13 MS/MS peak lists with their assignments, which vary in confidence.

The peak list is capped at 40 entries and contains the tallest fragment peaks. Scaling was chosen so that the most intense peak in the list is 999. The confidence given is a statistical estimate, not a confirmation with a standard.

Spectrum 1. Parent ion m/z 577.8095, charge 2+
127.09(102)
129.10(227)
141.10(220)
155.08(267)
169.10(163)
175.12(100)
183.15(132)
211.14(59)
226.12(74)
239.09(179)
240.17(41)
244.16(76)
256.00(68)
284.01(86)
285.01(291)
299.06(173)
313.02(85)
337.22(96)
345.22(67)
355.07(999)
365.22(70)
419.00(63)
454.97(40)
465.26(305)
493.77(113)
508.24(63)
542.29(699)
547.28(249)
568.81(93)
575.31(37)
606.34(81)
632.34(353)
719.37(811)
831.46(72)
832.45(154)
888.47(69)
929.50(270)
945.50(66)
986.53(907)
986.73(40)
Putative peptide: APGPISGTEGLR
Assignment confidence: secure
Modified residues: none
Elemental formula: C49H83N15O17
Matched intensity: 62%
Protein's organism: Homo sapiens
Observed mass: 1153.604 Da
Fragment assignments: 127.09 [internal-PG-CO]; 141.10 [a2]; 155.08 [internal-PG]; 169.10 [b2]; 175.12 [y1]; 183.15 [internal-PI-CO]; 211.14 [internal-PI]; 226.12 [b3]; 345.22 [y3]; 365.22 [internal-PGPI]; 465.26 [y9++]; 493.77 [y10++]; 542.29 [y11++]; 568.81 [prec-H2O++]; 575.31 [y5]; 632.34 [y6]; 719.37 [y7]; 832.45 [y8]; 929.50 [y9]; 986.53 [y10]

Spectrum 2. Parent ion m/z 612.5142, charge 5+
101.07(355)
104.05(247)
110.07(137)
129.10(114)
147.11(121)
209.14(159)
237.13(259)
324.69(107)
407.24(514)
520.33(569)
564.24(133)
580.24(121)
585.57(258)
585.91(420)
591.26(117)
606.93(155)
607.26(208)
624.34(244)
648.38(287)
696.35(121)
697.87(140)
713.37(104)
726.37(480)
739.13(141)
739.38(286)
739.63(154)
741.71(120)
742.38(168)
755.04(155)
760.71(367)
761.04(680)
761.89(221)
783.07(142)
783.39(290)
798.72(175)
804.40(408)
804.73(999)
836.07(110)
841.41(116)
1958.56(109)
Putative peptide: HVIGLQMGSNRGASQAGM[Oxidation]TGYGRPRQIIS
Assignment confidence: probable
Modified residues: oxidation on M18
Elemental formula: C127H212N44O40S2
Matched intensity: 54%
Protein's organism: Homo sapiens
Observed mass: 3057.535 Da
Fragment assignments: 101.07 [imm. Q]; 104.05 [imm. M]; 110.07 [imm. H]; 209.14 [a2]; 237.13 [b2]; 324.69 [b6++]; 407.24 [b4]; 520.33 [b5]; 624.34 [y11++]; 648.38 [b6]; 696.35 [b14-NH3++]; 697.87 [y12++]; 726.37 [y13++]; 741.71 [y21+++]; 760.71 [y22+++]; 761.04 [y22+++ isotope]; 761.89 [y14++]; 804.40 [b16++]

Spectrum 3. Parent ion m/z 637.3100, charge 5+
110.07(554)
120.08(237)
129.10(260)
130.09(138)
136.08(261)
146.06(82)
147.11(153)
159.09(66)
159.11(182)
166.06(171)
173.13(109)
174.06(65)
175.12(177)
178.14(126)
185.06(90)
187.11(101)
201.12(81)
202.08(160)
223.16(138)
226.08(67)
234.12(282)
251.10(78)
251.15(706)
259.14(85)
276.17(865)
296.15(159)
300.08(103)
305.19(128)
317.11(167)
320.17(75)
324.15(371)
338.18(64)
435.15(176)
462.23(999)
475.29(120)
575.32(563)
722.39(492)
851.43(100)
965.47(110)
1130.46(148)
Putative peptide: M[Oxidation]QRKTLRISVC[Carbamidomethyl]DEDKFGHNEFIGETR
Assignment confidence: probable
Modified residues: oxidation on M1 and carbamidomethylation on C11
Elemental formula: C134H216N42O44S2
Matched intensity: 52%
Protein's organism: Homo sapiens
Observed mass: 3181.514 Da
Fragment assignments: 110.07 [imm. H]; 120.08 [imm. F]; 159.11 [internal-SV-CO]; 173.13 [internal-IS-CO]; 175.12 [y1]; 187.11 [internal-SV]; 201.12 [internal-IS]; 259.14 [y2-NH3]; 276.17 [y2]; 462.23 [y4]; 575.32 [y5]; 722.39 [y6]; 851.43 [y7]; 965.47 [y8]

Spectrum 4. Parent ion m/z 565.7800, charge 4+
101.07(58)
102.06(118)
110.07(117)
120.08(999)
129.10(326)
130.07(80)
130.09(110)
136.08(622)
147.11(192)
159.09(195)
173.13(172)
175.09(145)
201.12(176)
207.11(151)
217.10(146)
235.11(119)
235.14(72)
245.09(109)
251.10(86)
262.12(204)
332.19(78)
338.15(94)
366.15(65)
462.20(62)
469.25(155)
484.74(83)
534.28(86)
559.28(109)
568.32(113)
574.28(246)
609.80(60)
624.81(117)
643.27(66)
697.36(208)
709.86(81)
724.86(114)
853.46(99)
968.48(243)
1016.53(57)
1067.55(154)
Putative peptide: DPEVQFKWYVDGVEVHNAK
Assignment confidence: probable
Modified residues: none
Elemental formula: C104H150N26O31
Matched intensity: 64%
Protein's organism: Homo sapiens
Observed mass: 2259.091 Da
Fragment assignments: 101.07 [imm. Q]; 102.06 [imm. E]; 110.07 [imm. H]; 120.08 [imm. F]; 129.10 [y1-H2O]; 130.09 [y1-NH3]; 136.08 [imm. Y]; 147.11 [y1]; 159.09 [imm. W]; 201.12 [y2-NH3]; 332.19 [y3]; 469.25 [y4]; 484.74 [y9++]; 534.28 [y10++]; 568.32 [y5]; 697.36 [y6]; 853.46 [y8]; 968.48 [y9]; 1067.55 [y10]

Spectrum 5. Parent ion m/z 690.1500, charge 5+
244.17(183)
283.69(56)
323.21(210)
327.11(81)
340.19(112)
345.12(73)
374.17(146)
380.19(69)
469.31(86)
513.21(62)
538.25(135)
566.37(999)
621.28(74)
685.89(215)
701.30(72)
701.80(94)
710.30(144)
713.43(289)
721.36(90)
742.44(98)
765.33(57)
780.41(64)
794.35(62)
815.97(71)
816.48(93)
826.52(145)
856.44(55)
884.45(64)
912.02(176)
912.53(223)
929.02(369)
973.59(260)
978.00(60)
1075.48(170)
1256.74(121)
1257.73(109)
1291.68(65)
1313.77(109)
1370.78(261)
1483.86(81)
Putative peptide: KSC[Carbamidomethyl]DTPPPC[Carbamidomethyl]PRC[Carbamidomethyl]PAPELLGGPSVFLFPPKPK
Assignment confidence: probable
Modified residues: carbamidomethylation on C3, carbamidomethylation on C9 and carbamidomethylation on C12
Elemental formula: C156H244N40O42S3
Matched intensity: 62%
Protein's organism: Homo sapiens
Observed mass: 3445.714 Da
Fragment assignments: 244.17 [y2]; 283.69 [y5++]; 323.21 [internal-PPK]; 340.19 [internal-PEL]; 469.31 [y4]; 513.21 [b9-H2O++]; 566.37 [y5]; 685.89 [y13++]; 713.43 [y6]; 742.44 [y14++]; 826.52 [y7]; 912.02 [y17++]; 912.53 [y17++ isotope]; 973.59 [y8]; 1256.74 [y11]; 1313.77 [y12]; 1370.78 [y13]; 1483.86 [y14]

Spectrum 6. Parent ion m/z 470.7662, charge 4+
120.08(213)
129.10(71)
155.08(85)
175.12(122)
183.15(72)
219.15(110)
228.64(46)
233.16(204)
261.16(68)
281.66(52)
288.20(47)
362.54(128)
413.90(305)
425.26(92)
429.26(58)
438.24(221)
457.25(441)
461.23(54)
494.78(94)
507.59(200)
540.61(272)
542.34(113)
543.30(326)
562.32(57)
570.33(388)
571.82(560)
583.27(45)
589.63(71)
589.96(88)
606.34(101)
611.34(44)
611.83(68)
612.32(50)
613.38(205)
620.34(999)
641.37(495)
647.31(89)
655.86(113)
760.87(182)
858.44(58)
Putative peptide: RVNSLAPGPISGTEGLRR
Assignment confidence: probable
Modified residues: none
Elemental formula: C79H138N28O25
Matched intensity: 72%
Protein's organism: Homo sapiens
Observed mass: 1879.036 Da
Fragment assignments: 120.08 [b2-NH3++]; 155.08 [internal-PG]; 175.12 [y1]; 362.54 [y10+++]; 413.90 [y12+++]; 429.26 [a4]; 438.24 [y8++]; 457.25 [b4]; 494.78 [y9++]; 542.34 [a5]; 543.30 [y10++]; 570.33 [b5]; 571.82 [y11++]; 611.34 [y12-H2O++]; 611.83 [y12-NH3++]; 613.38 [a6]; 620.34 [y12++]; 641.37 [b6]; 655.86 [y13++]; 858.44 [y8-NH3]

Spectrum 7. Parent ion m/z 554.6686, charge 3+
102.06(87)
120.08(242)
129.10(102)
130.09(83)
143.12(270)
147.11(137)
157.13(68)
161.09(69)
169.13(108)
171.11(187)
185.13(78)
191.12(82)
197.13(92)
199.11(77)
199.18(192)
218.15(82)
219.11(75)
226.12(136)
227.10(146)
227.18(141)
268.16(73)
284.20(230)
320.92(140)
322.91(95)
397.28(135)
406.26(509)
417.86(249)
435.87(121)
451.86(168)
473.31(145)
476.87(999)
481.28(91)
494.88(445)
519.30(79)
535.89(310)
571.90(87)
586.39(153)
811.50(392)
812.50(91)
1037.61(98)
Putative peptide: AVLLIDPEPQIAALAK
Assignment confidence: secure
Modified residues: none
Elemental formula: C77H132N18O22
Matched intensity: 39%
Protein's organism: Homo sapiens
Observed mass: 1660.984 Da
Fragment assignments: 102.06 [imm. E]; 129.10 [y1-H2O]; 130.09 [y1-NH3]; 143.12 [a2]; 147.11 [y1]; 171.11 [b2]; 218.15 [y2]; 284.20 [b3]; 397.28 [b4]; 406.26 [y8++]; 473.31 [y5]; 481.28 [internal-PQIAA]; 519.30 [y10++]; 586.39 [y6]; 811.50 [y8]; 1037.61 [y10]

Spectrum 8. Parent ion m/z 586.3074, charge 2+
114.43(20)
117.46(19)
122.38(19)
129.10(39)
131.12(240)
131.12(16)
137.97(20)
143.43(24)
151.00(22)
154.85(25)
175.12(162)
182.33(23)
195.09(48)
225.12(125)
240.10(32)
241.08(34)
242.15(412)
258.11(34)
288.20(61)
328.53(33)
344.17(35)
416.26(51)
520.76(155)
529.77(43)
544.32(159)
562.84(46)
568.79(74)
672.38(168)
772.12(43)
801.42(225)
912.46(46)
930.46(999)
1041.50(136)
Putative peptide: LQEEQQQLR
Assignment confidence: secure
Modified residues: none
Elemental formula: C48H82N16O18
Matched intensity: 78%
Protein's organism: Homo sapiens
Observed mass: 1170.600 Da
Fragment assignments: 175.12 [y1]; 225.12 [b2-NH3]; 240.10 [internal-QE-H2O]; 242.15 [b2]; 258.11 [internal-QE]; 288.20 [y2]; 416.26 [y3]; 520.76 [y8-H2O++]; 529.77 [y8++]; 544.32 [y4]; 672.38 [y5]; 801.42 [y6]; 912.46 [y7-H2O]; 930.46 [y7]; 1041.50 [y8-NH3]

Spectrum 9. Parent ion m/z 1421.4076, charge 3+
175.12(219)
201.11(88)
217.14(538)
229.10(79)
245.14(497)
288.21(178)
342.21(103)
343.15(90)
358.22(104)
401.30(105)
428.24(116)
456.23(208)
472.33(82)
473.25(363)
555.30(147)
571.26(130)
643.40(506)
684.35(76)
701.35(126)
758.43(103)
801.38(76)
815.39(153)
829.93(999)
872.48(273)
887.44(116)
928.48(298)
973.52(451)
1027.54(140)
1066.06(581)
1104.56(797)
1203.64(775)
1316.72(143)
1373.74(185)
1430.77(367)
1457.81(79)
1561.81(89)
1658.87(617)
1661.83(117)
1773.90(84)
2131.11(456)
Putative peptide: AKTIADIIRTC[Carbamidomethyl]LGPKSM[Oxidation]MKMLLDPMGGIVMTNDGNAILR
Assignment confidence: uncertain
Next best: AKTIADIIRTC[Carbamidomethyl]LGPKSMM[Oxidation]KMLLDPMGGIVMTNDGNAILR (outside chance); AKTIADIIRTC[Carbamidomethyl]LGPKSMMKM[Oxidation]LLDPMGGIVMTNDGNAILR (outside chance)
Positional isomers that this scan does not fully resolve.
Protein's organism: Homo sapiens
Observed mass: 4261.201 Da
Fragment assignments (top candidate): 175.12 [y1]; 201.11 [internal-PM-CO]; 217.14 [internal-ML-CO]; 229.10 [internal-PM]; 245.14 [internal-ML]; 288.21 [y2]; 342.21 [internal-DII]; 343.15 [internal-PMGG]; 358.22 [internal-MLL]; 401.30 [y3]; 456.23 [internal-PMGGI]; 472.33 [y4]; 473.25 [internal-MLLD]; 555.30 [internal-PMGGIV]; 643.40 [y6]; 758.43 [y7]; 829.93 [y16++]; 872.48 [y8]; 887.44 [y17++]; 973.52 [y9]; 1066.06 [y20++]; 1104.56 [y10]; 1203.64 [y11]; 1316.72 [y12]; 1373.74 [y13]; 1430.77 [y14]; 1561.81 [y15]; 1658.87 [y16]; 1773.90 [y17]; 2131.11 [y20]

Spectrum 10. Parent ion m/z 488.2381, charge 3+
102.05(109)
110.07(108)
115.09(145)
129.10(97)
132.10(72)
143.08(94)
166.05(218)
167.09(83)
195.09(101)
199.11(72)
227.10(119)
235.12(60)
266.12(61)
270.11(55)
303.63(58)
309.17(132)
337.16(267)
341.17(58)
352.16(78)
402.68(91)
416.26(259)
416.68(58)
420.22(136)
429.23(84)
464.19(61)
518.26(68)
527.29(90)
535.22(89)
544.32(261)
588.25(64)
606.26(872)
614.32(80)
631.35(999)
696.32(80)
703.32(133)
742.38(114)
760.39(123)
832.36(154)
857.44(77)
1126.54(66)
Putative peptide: AAGHPGDPESQQRL
Assignment confidence: secure
Modified residues: none
Elemental formula: C60H95N21O22
Matched intensity: 87%
Protein's organism: Homo sapiens
Observed mass: 1461.692 Da
Fragment assignments: 102.05 [imm. E]; 110.07 [imm. H]; 115.09 [a2]; 132.10 [y1]; 143.08 [b2]; 167.09 [internal-GH-CO]; 195.09 [internal-GH]; 199.11 [internal-PE-CO]; 227.10 [internal-PE]; 235.12 [internal-HP]; 266.12 [internal-AGH]; 270.11 [internal-PGD]; 303.63 [b7++]; 309.17 [a4]; 337.16 [b4]; 352.16 [b8++]; 416.26 [y3]; 416.68 [b9++]; 420.22 [y7-H2O++]; 429.23 [y7++]; 527.29 [y4-NH3]; 544.32 [y4]; 588.25 [b12++]; 606.26 [b7]; 614.32 [y5-NH3]; 631.35 [y5]; 703.32 [b8]; 742.38 [y6-H2O]; 760.39 [y6]; 832.36 [b9]; 857.44 [y7]; 1126.54 [y10]

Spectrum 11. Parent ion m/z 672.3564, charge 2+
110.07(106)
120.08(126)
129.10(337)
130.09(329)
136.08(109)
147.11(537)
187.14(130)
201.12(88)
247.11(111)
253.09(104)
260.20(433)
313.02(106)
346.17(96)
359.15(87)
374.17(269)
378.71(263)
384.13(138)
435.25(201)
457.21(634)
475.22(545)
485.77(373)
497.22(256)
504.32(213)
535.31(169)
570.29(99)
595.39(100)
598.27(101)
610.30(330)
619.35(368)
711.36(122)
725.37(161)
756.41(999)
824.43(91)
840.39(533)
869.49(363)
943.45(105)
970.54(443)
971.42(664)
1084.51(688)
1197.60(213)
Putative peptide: [Gln->pyro-Glu]-QYVTLHDMILK
Assignment confidence: secure
Modified residues: cyclisation to pyroglutamate on the N-terminus
Elemental formula: C62H98N14O17S
Matched intensity: 82%
Protein's organism: Homo sapiens
Observed mass: 1342.698 Da
Fragment assignments: 110.07 [imm. H]; 129.10 [y1-H2O]; 130.09 [y1-NH3]; 136.08 [imm. Y]; 147.11 [y1]; 201.12 [internal-VT]; 247.11 [a2]; 253.09 [internal-HD]; 260.20 [y2]; 346.17 [a3]; 374.17 [b3]; 378.71 [y6++]; 384.13 [internal-HDM]; 435.25 [y7++]; 457.21 [b4-H2O]; 475.22 [b4]; 485.77 [y8++]; 497.22 [internal-LHDM]; 504.32 [y4]; 535.31 [y9++]; 570.29 [b5-H2O]; 619.35 [y5]; 725.37 [b6]; 756.41 [y6]; 840.39 [b7]; 869.49 [y7]; 970.54 [y8]; 1084.51 [b9]; 1197.60 [b10]

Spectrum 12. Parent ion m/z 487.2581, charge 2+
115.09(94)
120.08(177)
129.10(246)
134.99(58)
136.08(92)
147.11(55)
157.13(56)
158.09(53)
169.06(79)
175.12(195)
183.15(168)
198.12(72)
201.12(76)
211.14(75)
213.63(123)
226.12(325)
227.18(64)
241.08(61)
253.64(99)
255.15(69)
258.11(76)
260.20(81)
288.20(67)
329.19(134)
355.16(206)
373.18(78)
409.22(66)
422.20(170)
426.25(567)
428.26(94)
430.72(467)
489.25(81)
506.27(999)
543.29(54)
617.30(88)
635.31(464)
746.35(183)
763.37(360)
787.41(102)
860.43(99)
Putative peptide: LPQEPSFR
Assignment confidence: secure
Modified residues: none
Elemental formula: C44H68N12O13
Matched intensity: 67%
Protein's organism: Homo sapiens
Observed mass: 972.502 Da
Fragment assignments: 120.08 [imm. F]; 158.09 [y1-NH3]; 175.12 [y1]; 183.15 [a2]; 198.12 [internal-PQ-CO]; 211.14 [b2]; 226.12 [internal-PQ]; 253.64 [y4++]; 258.11 [internal-QE]; 355.16 [internal-PQE]; 373.18 [y6-H2O++]; 409.22 [y3]; 422.20 [y7-NH3++]; 430.72 [y7++]; 489.25 [y4-NH3]; 506.27 [y4]; 617.30 [y5-H2O]; 635.31 [y5]; 746.35 [y6-NH3]; 763.37 [y6]; 860.43 [y7]

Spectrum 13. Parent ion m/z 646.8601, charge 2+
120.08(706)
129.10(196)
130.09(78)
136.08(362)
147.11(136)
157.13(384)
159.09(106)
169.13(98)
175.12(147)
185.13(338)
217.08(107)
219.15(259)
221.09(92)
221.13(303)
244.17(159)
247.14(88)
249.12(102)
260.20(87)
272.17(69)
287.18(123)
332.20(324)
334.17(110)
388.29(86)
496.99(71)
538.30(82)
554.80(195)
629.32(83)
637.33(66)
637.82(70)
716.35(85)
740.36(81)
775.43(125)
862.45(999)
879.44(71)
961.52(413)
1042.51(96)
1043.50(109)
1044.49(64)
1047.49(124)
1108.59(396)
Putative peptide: ALFVSEEEKKL
Assignment confidence: secure
Modified residues: none
Elemental formula: C59H97N13O19
Matched intensity: 60%
Protein's organism: Homo sapiens
Observed mass: 1291.706 Da
Fragment assignments: 120.08 [imm. F]; 157.13 [a2]; 185.13 [b2]; 217.08 [internal-SE]; 219.15 [internal-FV-CO]; 247.14 [internal-FV]; 260.20 [y2]; 332.20 [b3]; 334.17 [internal-FVS]; 388.29 [y3]; 554.80 [y9++]; 629.32 [b6-H2O]; 862.45 [y7]; 961.52 [y8]; 1108.59 [y9]

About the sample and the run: Biological source: Homo sapiens. Fragmentation technique: HCD.